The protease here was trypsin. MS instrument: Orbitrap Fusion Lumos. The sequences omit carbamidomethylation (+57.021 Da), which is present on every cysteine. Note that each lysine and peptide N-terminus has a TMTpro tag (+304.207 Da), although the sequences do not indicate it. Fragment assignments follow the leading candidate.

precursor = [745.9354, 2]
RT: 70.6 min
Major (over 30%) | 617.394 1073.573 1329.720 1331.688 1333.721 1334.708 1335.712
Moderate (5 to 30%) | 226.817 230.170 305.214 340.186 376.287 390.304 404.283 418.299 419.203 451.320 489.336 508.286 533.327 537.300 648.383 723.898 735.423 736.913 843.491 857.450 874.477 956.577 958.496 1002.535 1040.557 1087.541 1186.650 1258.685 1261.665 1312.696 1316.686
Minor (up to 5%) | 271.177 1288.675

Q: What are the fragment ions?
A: 648.383 (y5), 874.477 (y7), 1002.535 (y8), 1073.573 (y9), 418.299 (b1), 489.336 (b2), 617.394 (b3), 843.491 (b5), 956.577 (b6), 419.203 (y3-NH3), 857.450 (y7-NH3), 390.304 (a1), 340.186 (int(PEL)), 305.214 (cleaved tag)

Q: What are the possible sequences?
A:
- IAQPELVNFR | near certain

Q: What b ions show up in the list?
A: b1, b2, b3, b5 and b6.

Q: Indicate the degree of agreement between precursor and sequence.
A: The mass error is -1.0 ppm, as the calculated m/z is 745.9362.

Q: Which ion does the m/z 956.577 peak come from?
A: The annotation at m/z 956.577 is b6, which stands for the first 6 residues (IAQPEL), charge 1+.

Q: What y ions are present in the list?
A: y5, y7, y8 and y9.